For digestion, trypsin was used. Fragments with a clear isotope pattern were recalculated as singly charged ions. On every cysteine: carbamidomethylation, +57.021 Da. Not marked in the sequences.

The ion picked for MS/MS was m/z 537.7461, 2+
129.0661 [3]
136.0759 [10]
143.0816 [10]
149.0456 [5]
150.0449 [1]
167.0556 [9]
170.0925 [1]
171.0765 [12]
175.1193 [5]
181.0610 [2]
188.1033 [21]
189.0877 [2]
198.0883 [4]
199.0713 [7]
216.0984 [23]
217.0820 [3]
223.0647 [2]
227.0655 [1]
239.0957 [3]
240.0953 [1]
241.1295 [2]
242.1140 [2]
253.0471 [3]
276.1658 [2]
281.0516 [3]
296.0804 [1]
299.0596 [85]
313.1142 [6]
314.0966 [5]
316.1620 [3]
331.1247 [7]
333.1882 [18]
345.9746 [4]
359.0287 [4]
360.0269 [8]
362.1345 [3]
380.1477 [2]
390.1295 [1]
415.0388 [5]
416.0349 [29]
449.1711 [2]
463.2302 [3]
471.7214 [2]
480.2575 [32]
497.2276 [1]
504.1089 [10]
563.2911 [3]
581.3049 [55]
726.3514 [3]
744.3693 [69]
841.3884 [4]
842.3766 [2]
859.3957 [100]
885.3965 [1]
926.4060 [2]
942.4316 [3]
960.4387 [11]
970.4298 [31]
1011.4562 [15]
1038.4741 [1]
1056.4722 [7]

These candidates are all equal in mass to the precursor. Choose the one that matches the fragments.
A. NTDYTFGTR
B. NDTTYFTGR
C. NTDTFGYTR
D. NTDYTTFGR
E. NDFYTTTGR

Answer: A

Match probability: 99%
Annotated peaks: y1 (175.1193); y2 (276.1658); y3 (333.1882); y4 (480.2575); y5 (581.3049); y6 (744.3693); y7 (859.3957); y8 (960.4387); b2 (216.0984); b3 (331.1247); y3-NH3 (316.1620); y4-NH3 (463.2302); y5-H2O (563.2911); y6-H2O (726.3514); y7-H2O (841.3884); y7-NH3 (842.3766); y8-H2O (942.4316); y8-H2O(2+) (471.7214); b2-H2O (198.0883); b2-NH3 (199.0713); b3-H2O (313.1142); b3-NH3 (314.0966); a2 (188.1033); int. TD-CO (189.0877); int. TD (217.0820); int. TDY-H2O (362.1345); int. TDY (380.1477); imm. Y (136.0759)